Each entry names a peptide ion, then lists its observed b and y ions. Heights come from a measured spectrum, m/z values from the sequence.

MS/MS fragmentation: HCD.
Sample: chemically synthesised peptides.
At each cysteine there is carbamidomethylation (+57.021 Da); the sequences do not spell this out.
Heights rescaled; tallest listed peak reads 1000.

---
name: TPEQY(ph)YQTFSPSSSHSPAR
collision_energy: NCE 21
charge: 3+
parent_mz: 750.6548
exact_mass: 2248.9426
mz_values: [463.228,506.744,925.449,630.802,1012.481,580.278,961.907,897.878,1238.477,776.363,1091.408,1325.509,910.862,990.360,1026.428,699.239,343.209,954.378,199.108,567.300,828.396,430.241]
intensity_values: [1000,700,600,420,300,240,230,220,200,180,180,170,160,150,150,140,70,70,60,60,60,40]
label: ["y9^2","y10^2","y9","y12^2","y10","y11^2","y16^2","y15^2","b9","y14^2","b8","b10","b15^2","b7","y17^2","b5","y3","b16^2","b2","y5","y8","y4"]

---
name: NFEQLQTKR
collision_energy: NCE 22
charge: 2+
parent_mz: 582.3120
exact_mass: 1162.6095
mz_values: [902.505,773.463,262.119,451.756,525.291,645.404,532.320,391.161,175.119,404.262,632.304,519.220,303.214,387.235,760.362,861.410]
intensity_values: [1000,680,660,600,510,400,370,330,180,180,150,140,90,80,70,60]
label: ["y7","y6","b2","y7^2","y8^2","y5","y4","b3","y1","y3","b5","b4","y2","y6^2","b6","b7"]

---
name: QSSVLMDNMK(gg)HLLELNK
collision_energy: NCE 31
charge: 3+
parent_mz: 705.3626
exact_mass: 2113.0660
mz_values: [856.945,800.403,734.882,261.156,677.369,866.509,949.995,503.282,216.098,374.240,147.113,616.366,729.451,993.511,620.348,906.479,433.758,303.130,554.827,1108.647,402.198,1239.688,1468.758,515.282]
intensity_values: [1000,970,530,430,350,320,300,260,250,250,240,210,180,180,100,100,80,70,70,70,40,40,40,20]
label: ["y13^2","y12^2","y11^2","y2","y10^2","y7","y15^2","y4","b2","y3","y1","y5","y6","y16^2","y9^2","y14^2","y7^2","b3","y8^2","y8","b4","y9","y11","b5"]

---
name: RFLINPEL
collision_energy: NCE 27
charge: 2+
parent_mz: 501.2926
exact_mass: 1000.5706
mz_values: [644.388,870.483,132.102,358.197,435.745,371.224,322.698,530.345,472.240,417.261]
intensity_values: [1000,530,360,150,140,130,110,110,20,10]
label: ["b5","b7","y1","y3","b7^2","b6^2","b5^2","b4","y4","b3"]

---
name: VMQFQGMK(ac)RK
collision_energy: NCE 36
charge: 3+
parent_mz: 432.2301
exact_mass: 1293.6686
mz_values: [661.381,789.440,936.508,231.116,147.113,473.319,303.214,468.758,604.360,331.194,598.307]
intensity_values: [1000,560,450,380,340,180,130,130,110,60,50]
label: ["y5","y6","y7","b2","y1","y3","y2","y7^2","y4","y5^2","y9^2"]

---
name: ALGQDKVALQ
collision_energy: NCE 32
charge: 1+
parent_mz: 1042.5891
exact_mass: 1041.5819
mz_values: [712.399,783.436,896.520,613.330,485.235,370.208,558.361,185.128,673.388,242.150,858.468,147.076,260.160]
intensity_values: [1000,580,370,310,280,140,140,130,60,50,50,40,30]
label: ["b7","b8","b9","b6","b5","b4","y5","b2","y6","b3","y8","y1","y2"]

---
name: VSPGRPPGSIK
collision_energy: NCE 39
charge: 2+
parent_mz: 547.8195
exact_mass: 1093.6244
mz_values: [454.769,908.531,147.113,498.285,598.356,995.563,811.478,187.108,835.442,260.197,497.283,501.303,347.229,406.243,948.526,754.457]
intensity_values: [1000,1000,430,420,300,260,220,200,110,80,60,50,30,30,30,10]
label: ["y9^2","y9","y1","y10^2","y6","y10","y8","b2","b9","y2","b5","y5","y3","y8^2","b10","y7"]

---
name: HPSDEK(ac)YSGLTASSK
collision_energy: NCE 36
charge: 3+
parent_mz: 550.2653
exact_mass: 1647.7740
mz_values: [750.399,235.119,663.367,736.326,493.262,147.113,321.177,392.214,913.463,234.145,566.221,606.346,708.326,437.178,368.667,1043.443]
intensity_values: [1000,930,720,700,570,430,390,310,310,230,200,130,60,50,40,40]
label: ["y8","b2","y7","b6","y5","y1","y3","y4","y9","y2","b5","y6","b13^2","b4","b6^2","b9"]

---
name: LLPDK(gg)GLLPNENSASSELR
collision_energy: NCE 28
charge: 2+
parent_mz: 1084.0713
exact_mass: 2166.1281
mz_values: [970.987,1203.560,738.414,1316.644,964.583,1486.750,851.499,1027.529,864.947,863.422,288.203,681.393,1429.728,591.310,749.379,992.464,1106.507,175.119,227.175,504.278,662.347,922.461]
intensity_values: [1000,950,490,210,200,130,100,80,60,50,40,40,40,30,30,30,30,20,20,20,20,10]
label: ["y17^2","y11","b6","y12","b8","y14","b7","y18^2","y15^2","y8","y2","b5","y13","y5","y7","y9","y10","y1","b2","y4","y6","y16^2"]